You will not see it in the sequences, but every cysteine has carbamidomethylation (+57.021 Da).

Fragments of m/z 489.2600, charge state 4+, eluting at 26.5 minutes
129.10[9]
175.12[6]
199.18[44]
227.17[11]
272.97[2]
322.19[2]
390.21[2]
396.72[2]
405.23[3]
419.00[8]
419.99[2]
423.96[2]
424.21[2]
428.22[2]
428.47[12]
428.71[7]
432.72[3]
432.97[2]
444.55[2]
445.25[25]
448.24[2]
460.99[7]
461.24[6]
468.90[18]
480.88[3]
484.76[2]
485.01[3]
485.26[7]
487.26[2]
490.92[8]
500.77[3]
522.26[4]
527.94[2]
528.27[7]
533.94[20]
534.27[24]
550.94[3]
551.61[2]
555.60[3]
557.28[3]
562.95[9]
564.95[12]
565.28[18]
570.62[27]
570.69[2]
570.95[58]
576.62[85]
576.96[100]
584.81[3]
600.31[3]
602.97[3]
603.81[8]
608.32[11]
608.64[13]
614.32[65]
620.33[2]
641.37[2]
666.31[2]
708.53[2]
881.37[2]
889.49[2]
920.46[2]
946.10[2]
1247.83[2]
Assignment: LLQEEEQERRRPQSR - 98%
PTMs: none | Formula: C79H136N30O28 | Calculated mass: 1953.0140 Da | Intensity explained: 56% | Bond coverage: 8 of 14 | Measured neutral mass: 1953.011 Da | Residues whose order the peaks leave open: E5-R10, Q13-S14
Peaks accounted for:
y13^3 M+1 576.96
y13^3 576.62
y14^3 614.32
a2 199.18
y12^3 M+1 534.27
y12^3 533.94
b2 227.17
y11^3 490.92
parent-NH3^4 M+1 485.26
y14^4 460.99
y14^4 M+1 461.24
y1 175.12
parent-NH3^4 485.01
y13^4 432.72
parent-H2O^4 484.76
y4 487.26
y5^2 322.19
y13^4 M+1 432.97
y3 390.21

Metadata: Derived from Homo sapiens. The digestion used trypsin. Tandem mass spectra were obtained by HCD.